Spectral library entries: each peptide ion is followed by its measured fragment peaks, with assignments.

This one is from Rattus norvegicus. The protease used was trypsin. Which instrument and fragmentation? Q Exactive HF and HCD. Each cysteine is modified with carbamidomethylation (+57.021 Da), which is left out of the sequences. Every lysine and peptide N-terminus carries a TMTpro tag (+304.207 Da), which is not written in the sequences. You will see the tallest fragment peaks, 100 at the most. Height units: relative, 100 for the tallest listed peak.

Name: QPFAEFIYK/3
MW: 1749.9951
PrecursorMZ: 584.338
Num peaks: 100
120.081 72 F immonium
136.076 15 Y immonium
159.092 2
159.113 1
173.092 1 internal AE-CO
175.119 3
181.061 1
183.113 1
184.060 1
197.129 1
201.087 7 internal AE
201.123 1
212.103 2
216.098 1
217.133 13 internal PF-CO
228.134 2
229.118 2
230.170 12
231.113 2
232.177 1
233.165 5
233.180 3
241.082 2
245.129 3 internal PF
248.194 2
249.123 3 internal EF-CO
249.160 1
255.145 2
258.108 2
265.666 11
272.172 1
277.118 2 internal EF
288.203 2
298.672 1
304.019 2
304.030 4
304.230 1
305.214 14 tag ion
316.165 3 internal PFA
322.241 4
323.225 8
325.203 12
339.200 6
348.155 1 internal FAE
353.546 2
374.719 3
388.287 4
391.492 1
405.278 9 a1
410.204 1
414.247 2
418.298 5
418.778 1
425.804 2
428.214 2
432.202 2
432.270 6
433.273 100 b1
440.283 1
445.208 4 internal PFAE
450.316 2
451.320 44 y1
456.210 3
468.277 5
474.221 2
485.304 2
490.325 5
529.815 1
530.326 2 b2
552.367 1
564.295 3
564.405 3
571.857 3
596.336 9
613.381 2
614.383 38 y2
620.868 1
622.380 1
636.378 8
646.410 8
649.401 5 a3
661.382 2
671.897 6
676.391 1
677.394 15 b3
695.404 2
707.260 3
707.414 3
720.436 2 a4
727.467 5 y3
745.478 2
748.431 15 b4
792.406 5
849.479 4 a5
876.469 1
877.473 26 b5
893.360 2
905.486 1
996.545 1 a6
1024.542 3 b6
Certainty: 99%